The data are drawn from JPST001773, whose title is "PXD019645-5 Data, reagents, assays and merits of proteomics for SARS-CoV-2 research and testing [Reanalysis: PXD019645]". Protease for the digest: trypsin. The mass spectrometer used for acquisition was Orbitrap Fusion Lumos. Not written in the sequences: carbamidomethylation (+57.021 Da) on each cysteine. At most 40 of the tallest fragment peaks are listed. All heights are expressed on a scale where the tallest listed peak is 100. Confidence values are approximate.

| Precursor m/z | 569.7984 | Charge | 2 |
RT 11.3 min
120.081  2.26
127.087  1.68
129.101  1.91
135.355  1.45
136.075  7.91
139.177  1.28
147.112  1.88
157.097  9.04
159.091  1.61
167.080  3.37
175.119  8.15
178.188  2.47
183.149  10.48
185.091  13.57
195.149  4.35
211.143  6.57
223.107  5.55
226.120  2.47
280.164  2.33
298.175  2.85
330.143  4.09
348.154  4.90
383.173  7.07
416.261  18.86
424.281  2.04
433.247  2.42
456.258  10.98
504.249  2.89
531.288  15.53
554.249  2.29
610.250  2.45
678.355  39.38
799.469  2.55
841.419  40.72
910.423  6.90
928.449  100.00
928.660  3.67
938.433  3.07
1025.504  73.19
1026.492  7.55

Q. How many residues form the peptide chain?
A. A total of 9 residues.

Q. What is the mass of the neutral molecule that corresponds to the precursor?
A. Neutral mass = 2 × (m/z − 1.00728) = 1137.582 Da.

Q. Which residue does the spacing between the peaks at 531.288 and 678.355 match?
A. The gap comes to 147.067. The residue that fits is phenylalanine (F), residue mass 147.068.

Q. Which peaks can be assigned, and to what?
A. 928.449 is y7+, 1025.504 is y8+, 841.419 is y6+, 678.355 is y5+, 416.261 is y3+, 531.288 is y4+, 185.091 is internal PS, 183.149 is a2+, 157.097 is internal PS-CO, 175.119 is y1+, 136.075 is imm. Y, 211.143 is b2+, 348.154 is internal PSY, 330.143 is internal PSY-H2O, 167.080 is internal PS-H2O, 504.249 is y8-H2O++, 298.175 is b3+, 610.250 is internal PSYFD, 280.164 is b3-H2O+, 120.081 is imm. F

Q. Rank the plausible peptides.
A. LPSYFDLQR (prob. 0.99)